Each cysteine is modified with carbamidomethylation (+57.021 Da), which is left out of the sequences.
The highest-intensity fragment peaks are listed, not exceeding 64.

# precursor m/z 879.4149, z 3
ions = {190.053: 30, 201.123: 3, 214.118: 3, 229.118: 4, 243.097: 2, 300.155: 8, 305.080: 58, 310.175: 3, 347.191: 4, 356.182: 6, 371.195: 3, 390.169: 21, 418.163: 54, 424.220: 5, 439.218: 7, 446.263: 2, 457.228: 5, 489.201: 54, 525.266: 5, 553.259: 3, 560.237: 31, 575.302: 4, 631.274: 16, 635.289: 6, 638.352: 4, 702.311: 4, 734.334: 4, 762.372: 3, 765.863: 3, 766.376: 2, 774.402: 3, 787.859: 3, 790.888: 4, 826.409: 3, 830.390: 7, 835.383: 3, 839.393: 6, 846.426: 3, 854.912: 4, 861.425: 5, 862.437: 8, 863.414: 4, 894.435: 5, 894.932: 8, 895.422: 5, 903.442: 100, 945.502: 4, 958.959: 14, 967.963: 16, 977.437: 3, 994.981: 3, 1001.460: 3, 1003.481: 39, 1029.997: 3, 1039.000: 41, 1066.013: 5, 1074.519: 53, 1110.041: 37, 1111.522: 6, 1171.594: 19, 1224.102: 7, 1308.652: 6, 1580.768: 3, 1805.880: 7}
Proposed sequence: [+42.0106]-M[+15.9949]DLAAAAEPGAGSQHPEVRDEVAEK
Assignment confidence: confident, 99%
Close rivals: n/a
Mods: acetylation on the N-terminus and oxidation on M1 | Formula: C109H174N32O42S | Calculated mass: 2635.2184 Da | Precursor error: +1.7 ppm | Share of listed intensity explained: 86% | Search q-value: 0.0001 | Protein: DNA replication licensing factor MCM6 (Mcm6, P97311) | Position in protein: 1-25 | Taxon: Mus musculus | Stretches of unproven order: S13-Q14, P16-E17, R19-D20, A23-K25
Peak assignments: y3 (347.19) | y4 (446.26) | y5 (575.30) | y7 (846.43) | y8 (945.50) | y10 (1171.59) | y11 (1308.65) | y13^2 (762.37) | y14 (1580.77) | y14^2 (790.89) | y15^2 (826.41) | y16^2 (854.91) | y17 (1805.88) | y17^2 (903.44) | y18^2 (967.96) | y19^2 (1003.48) | y20^2 (1039.00) | y21^2 (1074.52) | y22^2 (1110.04) | y24^2 (1224.10) | b1 (190.05) | b2 (305.08) | b3 (418.16) | b4 (489.20) | b5 (560.24) | b6 (631.27) | b7 (702.31) | y17-18^2 (894.44) | y17-17^2 (894.93) | y18-18^2 (958.96) | y20-18^2 (1030.00) | y21-17^2 (1066.01) | a3 (390.17) | int. DL-28 (201.12) | int. AAA (214.12) | int. DL (229.12) | int. DLA (300.16) | int. DLAA (371.20)

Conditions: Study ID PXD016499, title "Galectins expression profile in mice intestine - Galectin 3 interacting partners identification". Species: Mus musculus. Sample conditions: strain: C57BL/6; material: jejunum enterocytes. Cleavage enzyme: trypsin. MS2 fragmentation method: HCD.